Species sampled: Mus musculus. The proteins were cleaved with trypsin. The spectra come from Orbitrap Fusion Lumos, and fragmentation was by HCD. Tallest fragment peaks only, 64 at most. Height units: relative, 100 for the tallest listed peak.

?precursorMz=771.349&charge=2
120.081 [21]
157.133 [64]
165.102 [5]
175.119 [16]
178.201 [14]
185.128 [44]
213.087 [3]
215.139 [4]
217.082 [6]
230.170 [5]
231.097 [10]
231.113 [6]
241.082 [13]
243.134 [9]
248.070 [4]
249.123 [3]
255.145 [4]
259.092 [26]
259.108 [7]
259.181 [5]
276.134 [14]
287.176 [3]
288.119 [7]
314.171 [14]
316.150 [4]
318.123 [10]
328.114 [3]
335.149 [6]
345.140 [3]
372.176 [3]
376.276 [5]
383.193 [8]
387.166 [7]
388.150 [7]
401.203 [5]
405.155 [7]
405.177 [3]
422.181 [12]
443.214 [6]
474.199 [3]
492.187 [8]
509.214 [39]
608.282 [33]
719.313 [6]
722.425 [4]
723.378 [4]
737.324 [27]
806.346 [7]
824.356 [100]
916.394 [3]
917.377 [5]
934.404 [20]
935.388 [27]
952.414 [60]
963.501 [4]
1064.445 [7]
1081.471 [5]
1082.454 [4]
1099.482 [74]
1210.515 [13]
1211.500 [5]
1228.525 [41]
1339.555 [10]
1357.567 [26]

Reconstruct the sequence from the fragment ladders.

Neutral precursor mass: 1540.683 Da, from m/z 771.349 at charge 2+.

y-ion series, C-terminus onward, starting at 19.018 (water plus a proton):
y1 175.119: +156.101 = R
y2 335.149: +160.030 = C(+57.02)
y3 422.181: +87.032 = S
y4 509.214: +87.033 = S
y5 608.282: +99.068 = V
y6 737.324: +129.042 = E
y7 824.356: +87.032 = S
y8 952.414: +128.058 = Q
y9 1099.482: +147.068 = F
y10 1228.525: +129.043 = E
y11 1357.567: +129.042 = E
From the last y ion up to MH+: 184.12 = a gap (could be A + L/I, in either order)

Reading from the N-terminal end, the b series starts at a proton (1.007):
b2 185.128: +184.121 = a gap (could be A + L/I, in either order)
b3 314.171: +129.043 = E
b4 443.214: +129.043 = E

What the steps support is [184.121]EEFQSEVSSC(cam)R; they leave the rest open.

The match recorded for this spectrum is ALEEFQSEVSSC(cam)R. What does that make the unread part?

AL weighs 184.121, for the gap of 184.121.
Peptide mass: 1540.683 Da (calculated).

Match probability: 0.99
Ions assigned: immonium F = 120.08, a2 = 157.13, y1 = 175.12, b2 = 185.13, int LE-CO = 215.14, int SE = 217.08, int EE-CO = 231.10, int EE-H2O = 241.08, int LE = 243.13, int SC(cam) = 248.07, int EE = 259.09, int FQ = 276.13, b3 = 314.17, int SEV = 316.15, y2-NH3 = 318.12, y2 = 335.15, int QSE = 345.14, int LEE = 372.18, int EFQ-H2O = 387.17, y3-NH3 = 405.16, int EFQ = 405.18, y3 = 422.18, b4 = 443.21, y4-NH3 = 492.19, y4 = 509.21, y5 = 608.28, y6-H2O = 719.31, y6 = 737.32, y7-H2O = 806.35, y7 = 824.36, y8-NH3 = 935.39, y8 = 952.41, y9-H2O = 1081.47, y9-NH3 = 1082.45, y9 = 1099.48, y10-H2O = 1210.52, y10-NH3 = 1211.50, y10 = 1228.53, y11-H2O = 1339.56, y11 = 1357.57